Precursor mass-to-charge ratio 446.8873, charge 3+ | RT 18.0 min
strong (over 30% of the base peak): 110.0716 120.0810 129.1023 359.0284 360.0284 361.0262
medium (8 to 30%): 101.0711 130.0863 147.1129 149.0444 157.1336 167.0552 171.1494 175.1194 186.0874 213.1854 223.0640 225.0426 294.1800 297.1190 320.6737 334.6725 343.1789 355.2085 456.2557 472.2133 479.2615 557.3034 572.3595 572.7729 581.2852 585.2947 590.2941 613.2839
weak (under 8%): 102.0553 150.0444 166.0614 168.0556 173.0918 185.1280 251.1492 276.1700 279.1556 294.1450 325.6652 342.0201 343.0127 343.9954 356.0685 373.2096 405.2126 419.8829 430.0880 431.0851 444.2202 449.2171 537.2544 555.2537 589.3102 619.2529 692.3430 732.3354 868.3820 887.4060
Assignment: LARDEM(ox)QGQFK
Estimated confidence: 99%
PTMs: oxidation on M6
Molecular formula: C56H91N17O19S
Calculated monoisotopic mass: 1337.6398 Da
Error: +0.2 ppm
Explained intensity: 37%
Bonds covered: 8 of 10
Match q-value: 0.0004
Taxon: Dreissena polymorpha
Order taken from the database: R3-D4, G8-Q9
Peak labels:
- 147.1129: y1 +K
- 294.1800: y2 +F
- 479.2615: y4 +GQ
- 613.2839: y10^2+
- 185.1280: b2 +LA
- 456.2557: b4 +RD
- 585.2947: b5 +E
- 732.3354: b6 +M(ox)
- 129.1023: y1-H2O
- 130.0863: y1-NH3
- 276.1700: y2-H2O
- 405.2126: y3-NH3
- 590.2941: y5-NH3
- 581.2852: y10-CH4SO^2+
- 157.1336: a2
- 557.3034: a5
- 472.2133: ARDE internal
- 101.0711: imm Q
- 102.0553: imm E
- 120.0810: imm F

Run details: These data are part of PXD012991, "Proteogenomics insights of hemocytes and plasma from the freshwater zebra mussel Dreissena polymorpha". The sample under study is from Dreissena polymorpha. Proteolytic enzyme: trypsin. Measurements were performed with Q Exactive as the instrument.